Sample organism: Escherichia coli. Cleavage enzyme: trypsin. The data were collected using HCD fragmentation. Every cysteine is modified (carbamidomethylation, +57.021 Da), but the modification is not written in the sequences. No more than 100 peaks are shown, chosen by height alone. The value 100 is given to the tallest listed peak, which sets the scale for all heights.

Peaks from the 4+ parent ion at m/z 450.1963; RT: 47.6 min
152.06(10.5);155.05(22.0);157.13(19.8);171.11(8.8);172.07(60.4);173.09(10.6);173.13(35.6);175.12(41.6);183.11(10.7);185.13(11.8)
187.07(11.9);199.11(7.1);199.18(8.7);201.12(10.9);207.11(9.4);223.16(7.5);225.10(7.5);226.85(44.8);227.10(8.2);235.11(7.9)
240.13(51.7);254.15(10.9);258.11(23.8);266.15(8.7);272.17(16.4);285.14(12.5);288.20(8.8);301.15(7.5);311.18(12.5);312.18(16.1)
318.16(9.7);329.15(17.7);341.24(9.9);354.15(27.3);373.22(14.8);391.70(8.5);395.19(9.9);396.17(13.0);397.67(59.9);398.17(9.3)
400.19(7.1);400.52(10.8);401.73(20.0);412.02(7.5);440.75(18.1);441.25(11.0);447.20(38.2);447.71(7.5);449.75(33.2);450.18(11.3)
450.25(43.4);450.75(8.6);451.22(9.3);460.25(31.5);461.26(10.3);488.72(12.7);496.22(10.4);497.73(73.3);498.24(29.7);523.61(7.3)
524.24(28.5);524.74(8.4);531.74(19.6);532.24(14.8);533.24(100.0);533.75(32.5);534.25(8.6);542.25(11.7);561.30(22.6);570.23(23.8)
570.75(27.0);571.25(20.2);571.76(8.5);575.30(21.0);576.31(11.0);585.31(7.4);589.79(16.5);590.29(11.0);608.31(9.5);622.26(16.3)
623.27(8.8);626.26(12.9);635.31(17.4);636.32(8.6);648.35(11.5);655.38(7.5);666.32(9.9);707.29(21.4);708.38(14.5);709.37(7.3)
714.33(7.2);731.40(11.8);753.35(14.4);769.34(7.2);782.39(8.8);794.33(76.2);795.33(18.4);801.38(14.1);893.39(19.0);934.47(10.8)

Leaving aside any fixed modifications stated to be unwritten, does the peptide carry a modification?
No, none.

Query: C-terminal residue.
The residue is arginine (R).

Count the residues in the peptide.
It has 16 residues.

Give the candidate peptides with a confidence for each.
AADAAEEGGDEFHWHR (99%)

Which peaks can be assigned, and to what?
| m/z | ion |
|---|---|
| 175.12 | y1 |
| 258.11 | b3 |
| 301.15 | a4 |
| 312.18 | y2 |
| 318.16 | y4^2+ |
| 329.15 | b4 |
| 391.70 | y5^2+ |
| 400.19 | b5 |
| 447.20 | y6-H2O^2+ |
| 447.71 | y6-H2O^2+ 13C |
| 533.24 | y8-H2O^2+ |
| 533.75 | y8-H2O^2+ 13C |
| 534.25 | y8-H2O^2+ 13C2 |
| 542.25 | y8^2+ |
| 570.75 | y9^2+ |
| 571.25 | y9^2+ 13C |
| 626.26 | y10-H2O^2+ |
| 635.31 | y4 |
| 636.32 | y4 13C |
| 782.39 | y5 |